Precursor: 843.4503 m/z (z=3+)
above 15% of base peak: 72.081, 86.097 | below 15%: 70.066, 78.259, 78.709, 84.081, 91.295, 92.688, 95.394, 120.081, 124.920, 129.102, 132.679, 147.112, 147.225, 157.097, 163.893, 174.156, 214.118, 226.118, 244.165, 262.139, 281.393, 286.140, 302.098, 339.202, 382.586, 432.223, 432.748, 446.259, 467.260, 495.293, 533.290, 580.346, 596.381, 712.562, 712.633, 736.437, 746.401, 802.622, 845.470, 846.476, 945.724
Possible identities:
  GVPQIQITFDIDADGIVNVSAIDK	90%
Mods: none; Formula: C112H182N28O38; Monoisotopic mass: 2527.3170 Da; Precursor error: +4.8 ppm; Protein match: Iron-sulfur cluster biogenesis chaperone, mitochondrial (CNAG_05199, J9VPF5); Protein positions: 501-524; Protein's organism: Cryptococcus neoformans
Marked peaks: 70.066 -> Imm-P, 72.081 -> Imm-V, 84.081 -> Imm-K-NH3, 86.097 -> Imm-L/I, 120.081 -> Imm-F, 129.102 -> a2+, 147.112 -> y1+, 157.097 -> b2+, 214.118 -> int. VN, 226.118 -> int. PQ, 262.139 -> y2+, 286.140 -> int. DGI, 302.098 -> int. DAD, 339.202 -> int. PQI, 446.259 -> y4+, 467.260 -> int. PQIQ, 495.293 -> b5+, 533.290 -> y5+, 580.346 -> int. PQIQI, 736.437 -> b7+, 746.401 -> y7+, 845.470 -> y8+

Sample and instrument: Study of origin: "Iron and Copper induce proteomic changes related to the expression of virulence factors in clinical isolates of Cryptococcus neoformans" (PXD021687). The biological material was derived from Cryptococcus neoformans VNI. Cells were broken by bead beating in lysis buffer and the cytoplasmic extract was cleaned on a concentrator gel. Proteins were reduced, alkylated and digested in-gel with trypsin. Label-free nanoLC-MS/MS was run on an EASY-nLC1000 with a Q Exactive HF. Sample conditions: strain: clinical isolate 2807 (VNI); material: cytoplasmic protein extract of yeast cells; medium: minimal medium. The peptides result from digestion with trypsin. Measurements were performed with Q Exactive HF as the instrument.